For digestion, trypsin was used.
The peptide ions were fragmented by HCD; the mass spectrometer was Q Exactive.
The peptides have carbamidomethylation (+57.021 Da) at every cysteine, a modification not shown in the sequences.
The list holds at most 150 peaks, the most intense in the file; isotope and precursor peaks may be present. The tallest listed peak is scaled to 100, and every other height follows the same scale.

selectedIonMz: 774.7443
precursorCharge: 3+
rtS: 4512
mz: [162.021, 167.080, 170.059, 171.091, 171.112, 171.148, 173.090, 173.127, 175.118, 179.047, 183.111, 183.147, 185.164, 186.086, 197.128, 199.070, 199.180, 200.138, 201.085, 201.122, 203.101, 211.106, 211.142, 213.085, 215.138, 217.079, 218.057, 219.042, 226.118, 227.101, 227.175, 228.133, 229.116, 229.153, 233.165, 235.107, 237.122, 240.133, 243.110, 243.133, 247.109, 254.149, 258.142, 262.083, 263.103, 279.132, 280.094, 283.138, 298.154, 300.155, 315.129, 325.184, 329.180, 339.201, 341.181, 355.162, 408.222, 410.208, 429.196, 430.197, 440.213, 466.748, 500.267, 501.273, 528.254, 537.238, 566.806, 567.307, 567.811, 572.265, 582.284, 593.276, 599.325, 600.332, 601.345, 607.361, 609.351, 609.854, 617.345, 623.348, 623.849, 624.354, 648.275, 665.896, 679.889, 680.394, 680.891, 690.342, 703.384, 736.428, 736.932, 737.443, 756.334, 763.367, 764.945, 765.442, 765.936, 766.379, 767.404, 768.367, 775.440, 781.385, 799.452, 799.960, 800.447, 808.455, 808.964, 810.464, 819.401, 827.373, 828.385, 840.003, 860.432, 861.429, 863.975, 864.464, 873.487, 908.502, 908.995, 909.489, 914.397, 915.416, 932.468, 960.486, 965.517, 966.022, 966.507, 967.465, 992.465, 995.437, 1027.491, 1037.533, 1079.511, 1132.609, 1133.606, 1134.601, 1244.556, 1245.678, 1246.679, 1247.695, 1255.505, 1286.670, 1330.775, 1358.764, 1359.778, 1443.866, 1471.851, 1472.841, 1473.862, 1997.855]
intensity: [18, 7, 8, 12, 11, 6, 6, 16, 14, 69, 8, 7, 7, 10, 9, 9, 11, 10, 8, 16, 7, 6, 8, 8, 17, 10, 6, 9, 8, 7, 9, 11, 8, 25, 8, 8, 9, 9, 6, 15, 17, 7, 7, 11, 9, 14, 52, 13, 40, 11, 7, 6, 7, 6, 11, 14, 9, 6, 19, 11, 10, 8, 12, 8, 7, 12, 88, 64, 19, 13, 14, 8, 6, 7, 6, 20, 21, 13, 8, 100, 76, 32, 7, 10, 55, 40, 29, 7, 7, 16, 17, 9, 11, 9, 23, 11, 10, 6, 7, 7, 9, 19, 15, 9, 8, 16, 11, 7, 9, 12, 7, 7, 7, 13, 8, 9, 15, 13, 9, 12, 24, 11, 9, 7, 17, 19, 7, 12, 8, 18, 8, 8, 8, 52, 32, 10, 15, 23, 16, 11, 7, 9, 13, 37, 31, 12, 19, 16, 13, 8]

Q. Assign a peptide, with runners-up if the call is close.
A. LSLHRPALEDLLLGSEANLTC
Chance of being right: 99%

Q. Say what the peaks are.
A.
179.047 y1
280.094 y2
201.122 b2
607.361 b5
1132.609 b10
566.806 b10++
1245.678 b11
623.348 b11++
1358.764 b12
679.889 b12++
1471.851 b13
736.428 b13++
764.945 b14++
808.455 b15++
908.502 b17++
965.517 b18++
262.083 y2-H2O
183.111 b2-H2O
799.452 b15-H2O++
863.975 b16-H2O++
864.464 b16-NH3++
173.127 a2
1330.775 a12
1443.866 a13
171.112 int(LG)
173.090 int(EA-CO)
186.086 int(AN)
197.128 int(LT-H2O)
199.070 int(SE-H2O)
199.180 int(LL-CO)
200.138 int(NL-CO)
201.085 int(EA)
215.138 int(LT)
217.079 int(SE)
227.175 int(LL)
228.133 int(NL)
229.116 int(DL)
240.133 int(LGS-H2O)
243.133 int(LE)
258.142 int(LGS)
315.129 int(EAN)
329.180 int(NLT)
429.196 int(ALED)
430.197 int(ALED) isotope
567.307 b10++ isotope
567.811 b10++ 2nd isotope
623.849 b11++ isotope
624.354 b11++ 2nd isotope
680.394 b12++ isotope
680.891 b12++ 2nd isotope
736.932 b13++ isotope
765.442 b14++ isotope
799.960 b15-H2O++ isotope
966.022 b18++ isotope
1133.606 b10 isotope
1134.601 b10 2nd isotope
1246.679 b11 isotope
1359.778 b12 isotope

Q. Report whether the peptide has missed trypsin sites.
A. None were missed.